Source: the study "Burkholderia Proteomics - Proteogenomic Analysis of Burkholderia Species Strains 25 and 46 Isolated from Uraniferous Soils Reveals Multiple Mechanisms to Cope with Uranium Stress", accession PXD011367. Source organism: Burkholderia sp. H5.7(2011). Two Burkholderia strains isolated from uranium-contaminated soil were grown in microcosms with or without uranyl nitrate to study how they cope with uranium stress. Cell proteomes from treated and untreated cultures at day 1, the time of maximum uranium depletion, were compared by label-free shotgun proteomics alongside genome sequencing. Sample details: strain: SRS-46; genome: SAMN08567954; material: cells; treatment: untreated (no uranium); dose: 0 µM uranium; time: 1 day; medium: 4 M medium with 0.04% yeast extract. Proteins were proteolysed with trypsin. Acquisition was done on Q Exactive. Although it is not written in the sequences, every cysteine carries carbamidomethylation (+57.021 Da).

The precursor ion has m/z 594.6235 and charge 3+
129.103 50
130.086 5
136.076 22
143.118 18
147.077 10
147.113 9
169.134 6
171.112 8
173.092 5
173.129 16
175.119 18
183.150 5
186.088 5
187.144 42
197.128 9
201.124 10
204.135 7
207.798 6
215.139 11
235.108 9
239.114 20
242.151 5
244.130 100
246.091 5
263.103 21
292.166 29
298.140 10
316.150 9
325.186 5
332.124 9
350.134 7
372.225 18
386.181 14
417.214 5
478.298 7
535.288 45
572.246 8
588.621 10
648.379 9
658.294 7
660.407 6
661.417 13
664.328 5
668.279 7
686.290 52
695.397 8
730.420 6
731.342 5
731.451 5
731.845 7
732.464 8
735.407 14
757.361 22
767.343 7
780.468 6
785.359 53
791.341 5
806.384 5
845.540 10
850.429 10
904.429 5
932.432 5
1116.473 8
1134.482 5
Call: THFADGGVFDSIYKPQ (99%)
PTMs: none
Molecular formula: C82H116N20O25
Monoisotopic mass: 1780.8420 Da
Intensity explained: 64%
Bonds covered: 12 of 15
Assigned peaks: 244.130 is y2 | 785.359 is b8 | 686.290 is b7 | 535.288 is y4 | 292.166 is int YK | 757.361 is a8 | 136.076 is Y immonium | 263.103 is int FD | 239.114 is b2 | 372.225 is y3 | 173.129 is int SI-28 | 386.181 is b3 | 735.407 is y6 | 850.429 is y7 | 298.140 is int DSI-18 | 201.124 is int SI | 588.621 is prec-18^3 | 147.077 is y1 | 648.379 is y5 | 316.150 is int DSI | 235.108 is int FD-28 | 332.124 is int FDS-18 | 572.246 is b5 | 1116.473 is b11-18 | 350.134 is int FDS | 658.294 is a7 | 767.343 is b8-18 | 668.279 is b7-18 | 932.432 is b9 | 1134.482 is b11 | 904.429 is a9